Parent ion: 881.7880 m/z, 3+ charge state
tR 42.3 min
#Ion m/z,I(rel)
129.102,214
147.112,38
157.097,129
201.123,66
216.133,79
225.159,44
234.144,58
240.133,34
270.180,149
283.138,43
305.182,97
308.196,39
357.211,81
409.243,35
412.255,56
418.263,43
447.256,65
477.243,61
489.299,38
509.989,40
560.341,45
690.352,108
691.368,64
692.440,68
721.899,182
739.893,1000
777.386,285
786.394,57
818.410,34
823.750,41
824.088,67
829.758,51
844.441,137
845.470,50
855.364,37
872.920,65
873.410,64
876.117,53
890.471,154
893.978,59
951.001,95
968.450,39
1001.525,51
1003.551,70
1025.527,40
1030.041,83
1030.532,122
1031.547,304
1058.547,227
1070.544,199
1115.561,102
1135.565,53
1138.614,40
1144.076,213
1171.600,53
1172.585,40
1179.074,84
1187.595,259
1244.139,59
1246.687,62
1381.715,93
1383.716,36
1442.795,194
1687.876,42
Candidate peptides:
1) GVLSGNGGTNVNMPVSKPTSWAAIASK 99%
PTMs: none
Chemical formula: C114H187N33O37S
Theoretical neutral mass: 2642.3486 Da
Precursor error: -2.4 ppm
Explained intensity: 52%
Protein: YTH domain-containing family protein 1 (YTHDF1, Q9BYJ9)
Residues: 214-240
Organism: Homo sapiens
Precursor neutral mass: 2642.342 Da
Identified fragments:
| m/z | ion |
|---|---|
| 147.11 | y1 |
| 234.14 | y2 |
| 305.18 | y3 |
| 418.26 | y4 |
| 489.30 | y5 |
| 560.34 | y6 |
| 1031.55 | y10 |
| 1246.69 | y12 |
| 1442.80 | y14 |
| 721.90 | y14(2+) |
| 1687.88 | y16 |
| 844.44 | y16(2+) |
| 893.98 | y17(2+) |
| 951.00 | y18(2+) |
| 1001.53 | y19(2+) |
| 1030.04 | y20(2+) |
| 1058.55 | y21(2+) |
| 1115.56 | y22(2+) |
| 1144.08 | y23(2+) |
| 1187.60 | y24(2+) |
| 1244.14 | y25(2+) |
| 829.76 | y25(3+) |
| 157.10 | b2 |
| 270.18 | b3 |
| 357.21 | b4 |
| 216.13 | y2-H2O |
| 201.12 | y4-NH3(2+) |
| 1135.57 | y23-NH3(2+) |
| 1179.07 | y24-NH3(2+) |
| 129.10 | a2 |
| 876.12 | precursor-NH3(3+) |
| 412.26 | int(PVSK) |

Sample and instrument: Origin (species): Homo sapiens. These are HCD spectra.